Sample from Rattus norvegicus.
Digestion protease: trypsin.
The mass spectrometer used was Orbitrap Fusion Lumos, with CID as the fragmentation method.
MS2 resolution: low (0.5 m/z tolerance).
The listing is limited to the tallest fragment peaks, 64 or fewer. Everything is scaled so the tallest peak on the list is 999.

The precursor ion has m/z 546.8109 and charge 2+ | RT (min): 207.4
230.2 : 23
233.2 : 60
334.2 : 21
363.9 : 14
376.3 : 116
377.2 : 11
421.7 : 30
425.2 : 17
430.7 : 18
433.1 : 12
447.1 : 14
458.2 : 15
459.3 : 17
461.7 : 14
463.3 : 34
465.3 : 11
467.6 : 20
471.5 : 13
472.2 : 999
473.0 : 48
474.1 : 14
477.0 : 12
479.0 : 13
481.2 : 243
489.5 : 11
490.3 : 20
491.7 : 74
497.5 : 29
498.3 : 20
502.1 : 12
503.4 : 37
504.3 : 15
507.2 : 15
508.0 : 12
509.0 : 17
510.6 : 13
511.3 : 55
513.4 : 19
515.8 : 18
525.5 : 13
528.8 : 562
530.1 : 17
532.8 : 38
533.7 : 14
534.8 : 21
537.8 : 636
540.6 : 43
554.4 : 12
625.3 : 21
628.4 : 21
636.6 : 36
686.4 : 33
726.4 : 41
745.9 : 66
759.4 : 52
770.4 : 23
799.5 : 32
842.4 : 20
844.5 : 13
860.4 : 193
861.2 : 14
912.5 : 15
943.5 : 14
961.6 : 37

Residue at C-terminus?
The residue is leucine or isoleucine (L/I).

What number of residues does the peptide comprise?
The peptide has 8 residues.

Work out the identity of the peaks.
  233.2 y2
  334.2 y3
  537.8 precursor-H2O²⁺
  628.4 b4
  759.4 b5
  860.4 b6
  961.6 b7

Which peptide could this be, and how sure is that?
[TMT6plex]-VALDMTTL
Conf.: very strong
Also possible: none

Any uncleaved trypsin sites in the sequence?
No missed sites.

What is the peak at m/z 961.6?
m/z 961.6 represents b7, namely the first 7 residues (VALDMTT), charge 1+.